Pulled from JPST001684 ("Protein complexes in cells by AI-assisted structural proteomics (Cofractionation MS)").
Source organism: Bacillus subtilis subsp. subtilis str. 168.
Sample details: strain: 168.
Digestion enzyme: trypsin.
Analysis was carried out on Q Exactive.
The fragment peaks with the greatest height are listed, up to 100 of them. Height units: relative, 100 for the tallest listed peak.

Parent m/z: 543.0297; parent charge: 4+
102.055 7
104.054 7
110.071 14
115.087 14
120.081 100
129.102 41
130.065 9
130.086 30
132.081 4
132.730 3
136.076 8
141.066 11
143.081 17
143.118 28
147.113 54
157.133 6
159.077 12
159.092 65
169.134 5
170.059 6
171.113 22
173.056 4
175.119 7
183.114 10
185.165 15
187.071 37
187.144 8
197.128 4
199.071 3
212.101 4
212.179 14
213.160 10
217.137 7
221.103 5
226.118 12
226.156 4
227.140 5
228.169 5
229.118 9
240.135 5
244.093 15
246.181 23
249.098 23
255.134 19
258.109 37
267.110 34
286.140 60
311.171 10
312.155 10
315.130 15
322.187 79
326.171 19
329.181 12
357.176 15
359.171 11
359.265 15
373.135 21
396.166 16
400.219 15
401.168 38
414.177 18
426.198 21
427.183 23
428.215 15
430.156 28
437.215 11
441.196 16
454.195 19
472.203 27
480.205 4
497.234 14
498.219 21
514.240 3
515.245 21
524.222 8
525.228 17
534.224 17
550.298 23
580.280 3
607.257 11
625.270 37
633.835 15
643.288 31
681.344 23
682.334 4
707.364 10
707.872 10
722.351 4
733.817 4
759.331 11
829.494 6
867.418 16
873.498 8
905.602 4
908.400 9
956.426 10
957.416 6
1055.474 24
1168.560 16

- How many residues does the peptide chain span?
  The peptide has 18 residues.

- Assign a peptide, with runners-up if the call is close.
  EHFQTIFGENHEELVLVK
Estimated probability: 99%

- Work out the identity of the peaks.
  102.06 = a1; 110.07 = imm H; 120.08 = imm F; 129.10 = y1-18; 130.09 = y1-17; 147.11 = y1; 228.17 = y2-18; 246.18 = y2; 249.10 = b2-18; 267.11 = b2; 359.27 = y3; 396.17 = b3-18; 414.18 = b3; 514.24 = int HFQT; 524.22 = b4-18; 625.27 = b5-18; 633.84 = y11^2; 643.29 = b5; 707.36 = y12^2; 707.87 = y12^2+i; 829.49 = y7